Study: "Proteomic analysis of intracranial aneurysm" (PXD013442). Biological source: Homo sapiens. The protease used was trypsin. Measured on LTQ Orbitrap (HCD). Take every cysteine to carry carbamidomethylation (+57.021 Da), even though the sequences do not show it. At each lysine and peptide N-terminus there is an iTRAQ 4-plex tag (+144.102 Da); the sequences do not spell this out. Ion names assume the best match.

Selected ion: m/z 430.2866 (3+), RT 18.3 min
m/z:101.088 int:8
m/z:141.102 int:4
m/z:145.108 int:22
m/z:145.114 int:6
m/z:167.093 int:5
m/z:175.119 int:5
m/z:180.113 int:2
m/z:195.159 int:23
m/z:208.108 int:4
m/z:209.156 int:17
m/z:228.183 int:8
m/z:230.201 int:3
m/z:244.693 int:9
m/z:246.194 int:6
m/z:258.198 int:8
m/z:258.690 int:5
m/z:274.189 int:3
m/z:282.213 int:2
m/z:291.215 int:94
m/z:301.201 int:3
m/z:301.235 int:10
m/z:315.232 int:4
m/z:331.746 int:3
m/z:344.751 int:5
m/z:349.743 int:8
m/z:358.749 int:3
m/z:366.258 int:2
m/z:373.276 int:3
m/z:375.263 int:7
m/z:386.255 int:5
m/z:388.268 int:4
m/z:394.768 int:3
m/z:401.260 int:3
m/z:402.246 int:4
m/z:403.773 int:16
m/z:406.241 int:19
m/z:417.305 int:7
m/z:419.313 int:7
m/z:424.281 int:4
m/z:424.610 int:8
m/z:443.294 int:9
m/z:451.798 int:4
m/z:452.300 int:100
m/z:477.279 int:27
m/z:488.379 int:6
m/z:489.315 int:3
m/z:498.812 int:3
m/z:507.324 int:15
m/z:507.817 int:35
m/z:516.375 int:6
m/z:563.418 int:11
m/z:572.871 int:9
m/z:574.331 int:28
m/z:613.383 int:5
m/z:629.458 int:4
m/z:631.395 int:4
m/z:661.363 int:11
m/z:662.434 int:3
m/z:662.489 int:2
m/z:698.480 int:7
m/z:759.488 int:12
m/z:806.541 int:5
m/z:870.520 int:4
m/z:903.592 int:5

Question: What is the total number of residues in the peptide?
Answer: 8 residues long.

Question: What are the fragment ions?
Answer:
291.215 → y1 +K
563.418 → y2 +K
282.213 → y2(2+)
662.489 → y3 +V
331.746 → y3(2+)
375.263 → y4(2+) +S
806.541 → y5 +G
403.773 → y5(2+)
903.592 → y6 +P
452.300 → y6(2+)
258.198 → b1 +L
386.255 → b2 +Q
274.189 → y1-NH3
366.258 → y4-H2O(2+)
394.768 → y5-H2O(2+)
443.294 → y6-H2O(2+)
507.324 → y7-H2O(2+)
507.817 → y7-NH3(2+)
230.201 → a1
424.281 → parent-H2O(3+)
424.610 → parent-NH3(3+)
613.383 → internal PGSVK

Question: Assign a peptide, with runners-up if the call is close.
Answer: LQPGSVKK
Reliability: 90%

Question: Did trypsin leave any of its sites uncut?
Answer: 1 found, after K7.